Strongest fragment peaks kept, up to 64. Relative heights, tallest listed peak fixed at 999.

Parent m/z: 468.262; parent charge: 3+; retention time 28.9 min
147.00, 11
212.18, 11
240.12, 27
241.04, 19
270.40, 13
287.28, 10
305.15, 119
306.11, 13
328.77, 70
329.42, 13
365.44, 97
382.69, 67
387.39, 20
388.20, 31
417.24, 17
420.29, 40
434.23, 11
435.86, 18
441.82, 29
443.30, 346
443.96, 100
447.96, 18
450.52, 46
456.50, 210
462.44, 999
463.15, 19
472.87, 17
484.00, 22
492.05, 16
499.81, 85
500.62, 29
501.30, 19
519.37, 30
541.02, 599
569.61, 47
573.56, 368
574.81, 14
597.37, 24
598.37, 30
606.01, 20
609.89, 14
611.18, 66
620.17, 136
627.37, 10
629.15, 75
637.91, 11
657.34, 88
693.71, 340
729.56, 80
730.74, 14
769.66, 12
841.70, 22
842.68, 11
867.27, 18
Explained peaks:
y3 +GTK	305.15
y4 +D	420.29
y5 +V	519.37
y7 +PL	729.56
y7^2	365.44
y9^2 +LR	499.81
y10^2 +F	573.56
y10^3	382.69
b2-H2O	240.12
b3-NH3	388.20
b5-NH3	657.34
b9-H2O^2	541.02
b10-H2O^2	569.61
b11-H2O^2	620.17
precursor-H2O^3	462.44
y7 M+1	730.74
Best candidate: QEFLRPLVDGTK (99%)
Theoretical neutral mass: 1401.7616 Da | Intensity explained: 62% | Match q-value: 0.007 | Protein: Acyl-CoA dehydrogenase (acdA_1, A0A136WBL6) | Residues: 108-119 | Taxon: Anaerotignum neopropionicum | Order taken from the database: Q1-E2, L4-R5, P6-L7, G10-K12

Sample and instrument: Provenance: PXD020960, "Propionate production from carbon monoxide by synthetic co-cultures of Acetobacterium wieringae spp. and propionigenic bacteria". Species listed for the study: Acetobacterium wieringae and Anaerotignum neopropionicum DSM 3847. The sample: strain: Acetobacterium wieringae strain JM + Anaerotignum neopropionicum DSM 3847; material: cell pellet; treatment: carbon monoxide with 20 mM acetate; medium: basal medium with 1 mM formate, 0.1 g/L yeast extract, 20 mM acetate, CO/N2/CO2 (50:30:20) headspace; time: day 15; extract: SDS lysate, in-gel trypsin digest; fraction: gel slice 1. Protein cleavage by trypsin. For these measurements the instrument was LTQ Orbitrap and fragmentation was done by CID. Fragment tolerance: 0.5 m/z.